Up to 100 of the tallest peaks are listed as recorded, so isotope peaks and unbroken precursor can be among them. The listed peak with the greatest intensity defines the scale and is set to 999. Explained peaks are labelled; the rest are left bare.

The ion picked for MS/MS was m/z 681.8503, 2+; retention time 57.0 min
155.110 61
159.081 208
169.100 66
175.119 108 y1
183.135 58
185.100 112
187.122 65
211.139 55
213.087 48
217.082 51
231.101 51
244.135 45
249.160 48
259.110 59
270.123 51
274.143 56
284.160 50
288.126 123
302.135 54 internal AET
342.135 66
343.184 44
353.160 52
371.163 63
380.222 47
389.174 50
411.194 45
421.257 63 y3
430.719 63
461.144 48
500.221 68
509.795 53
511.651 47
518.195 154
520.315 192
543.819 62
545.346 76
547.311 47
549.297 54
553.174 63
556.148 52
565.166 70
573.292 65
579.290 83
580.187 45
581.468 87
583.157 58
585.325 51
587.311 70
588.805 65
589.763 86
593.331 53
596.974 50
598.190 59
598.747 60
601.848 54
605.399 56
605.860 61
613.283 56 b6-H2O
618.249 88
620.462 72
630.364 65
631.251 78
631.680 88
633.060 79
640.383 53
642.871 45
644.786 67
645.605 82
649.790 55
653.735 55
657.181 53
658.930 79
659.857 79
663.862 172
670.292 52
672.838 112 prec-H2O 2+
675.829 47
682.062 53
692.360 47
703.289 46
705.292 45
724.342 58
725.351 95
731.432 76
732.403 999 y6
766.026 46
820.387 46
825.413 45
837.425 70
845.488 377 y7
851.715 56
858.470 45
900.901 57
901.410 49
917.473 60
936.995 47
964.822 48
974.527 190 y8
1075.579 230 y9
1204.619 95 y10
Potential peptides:
1. SAETELPDVFVR (0.99)
Modified residues: none
Calculated mass: 1361.6827 Da
Precursor mass error: +2.5 ppm
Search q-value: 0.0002
Protein match: KH domain protein (TGME49_320080, A0A125YV73)
Residues: 667-678
Precursor neutral mass: 1361.686 Da
Order not fixed by the main ion series: S1-A2, P7-V9, F10-V11

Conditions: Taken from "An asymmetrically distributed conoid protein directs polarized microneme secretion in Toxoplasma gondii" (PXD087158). Sample species: Toxoplasma gondii ME49. Proximity-labelling proteomics in Toxoplasma gondii to map protein neighbourhoods of the inner conoid. CF5-TurboID samples were compared with cytosolic TurboID controls, and N- and C-terminal ICAT TurboID fusions were compared with matching controls, with two to three biological replicates each. Sample details: extract: streptavidin enrichment of biotinylated proteins, in-gel tryptic digest. Proteins were cut into peptides with trypsin.